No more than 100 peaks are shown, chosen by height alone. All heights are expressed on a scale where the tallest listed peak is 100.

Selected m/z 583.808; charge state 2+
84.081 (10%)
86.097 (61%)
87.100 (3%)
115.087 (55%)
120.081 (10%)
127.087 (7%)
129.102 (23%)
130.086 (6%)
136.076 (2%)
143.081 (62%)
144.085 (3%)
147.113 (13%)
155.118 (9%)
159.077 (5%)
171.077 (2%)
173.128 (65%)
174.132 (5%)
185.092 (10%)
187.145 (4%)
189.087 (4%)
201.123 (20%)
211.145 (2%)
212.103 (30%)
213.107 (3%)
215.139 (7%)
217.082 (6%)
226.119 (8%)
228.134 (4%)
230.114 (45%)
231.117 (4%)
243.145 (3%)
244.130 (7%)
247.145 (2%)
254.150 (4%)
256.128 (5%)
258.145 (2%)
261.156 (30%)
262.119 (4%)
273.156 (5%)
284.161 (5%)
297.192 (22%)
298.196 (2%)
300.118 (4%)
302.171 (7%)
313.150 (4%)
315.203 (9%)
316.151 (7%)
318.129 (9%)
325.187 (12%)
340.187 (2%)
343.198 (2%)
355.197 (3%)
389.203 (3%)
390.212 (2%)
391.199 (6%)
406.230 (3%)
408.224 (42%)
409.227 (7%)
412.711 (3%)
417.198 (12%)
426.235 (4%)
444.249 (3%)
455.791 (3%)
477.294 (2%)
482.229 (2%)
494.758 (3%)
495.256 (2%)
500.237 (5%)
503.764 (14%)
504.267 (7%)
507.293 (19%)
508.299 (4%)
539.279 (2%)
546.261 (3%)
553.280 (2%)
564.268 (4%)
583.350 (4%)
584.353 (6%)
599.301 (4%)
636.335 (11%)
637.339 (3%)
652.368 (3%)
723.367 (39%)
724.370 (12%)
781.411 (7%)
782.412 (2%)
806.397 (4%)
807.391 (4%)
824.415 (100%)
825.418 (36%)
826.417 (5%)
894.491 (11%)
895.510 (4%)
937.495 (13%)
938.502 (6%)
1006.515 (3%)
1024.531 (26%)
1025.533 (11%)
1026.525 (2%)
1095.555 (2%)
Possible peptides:
#1 AASITSEVFNK	confident, 99%
Modified residues: none | Elemental formula: C51H83N13O18 | Theoretical neutral mass: 1165.5979 Da | Bond coverage: 9 of 10 | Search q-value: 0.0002 | Source protein: FACT complex subunit SPT16 (SUPT16H, Q9Y5B9) | Observed mass: 1165.601 Da | Residues whose order the peaks leave open: none
Interpreted peaks: y7 at 824.415; internal SI-CO at 173.128; b2 at 143.081; immonium L/I at 86.097; a2 at 115.087; b3 at 230.114; y3 at 408.224; y6 at 723.367; y7 M+1 at 825.418; y2 at 261.156; b3-H2O at 212.103; y9 at 1024.531; y1-H2O at 129.102; internal SI at 201.123; y4 at 507.293; y9-H2O²⁺ at 503.764; y1 at 147.113; y8 at 937.495; b4-H2O at 325.187; y6 M+1 at 724.370; internal TSEV at 417.198; y9 M+1 at 1025.533; y5 at 636.335; immonium F at 120.081; immonium K-NH3 at 84.081; a4 at 315.203; internal TSE at 318.129; internal SEV at 316.151; y3 M+1 at 409.227; y2-NH3 at 244.130; internal SIT at 302.171; y9-H2O²⁺ M+1 at 504.267; internal IT at 215.139; y8 M+1 at 938.502; y3-NH3 at 391.199; internal SE at 217.082; y1-NH3 at 130.086; internal AS at 159.077; internal SIT-H2O at 284.161; internal SI-CO M+1 at 174.132; y7 M+2 at 826.417; internal TSE-H2O at 300.118; y4 M+1 at 508.299; y7-NH3 at 807.391; y7-H2O at 806.397; internal TS at 189.087; internal IT-CO at 187.145; b3 M+1 at 231.117; b5-H2O at 426.235; internal FN at 262.119; y9-H2O at 1006.515; immonium L/I M+1 at 87.100; internal SITS at 389.203; y2-H2O at 243.145; b3-H2O M+1 at 213.107; y7²⁺ at 412.711; b5 at 444.249; b2 M+1 at 144.085; y5 M+1 at 637.339; b4 at 343.198; internal TS-H2O at 171.077; internal VF at 247.145; y10-H2O²⁺ at 539.279; y3-H2O at 390.212

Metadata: Sample: Homo sapiens. RNA pull-down with streptavidin magnetic beads; eluted proteins were run on SDS-PAGE and Coomassie stained, then in-gel digested with trypsin and desalted on C18; analysed by nanoLC-MS/MS (60 min gradient, C18) on a Q Exactive HF-X with DDA in positive mode. The peptides result from digestion with trypsin. Fragmentation by HCD.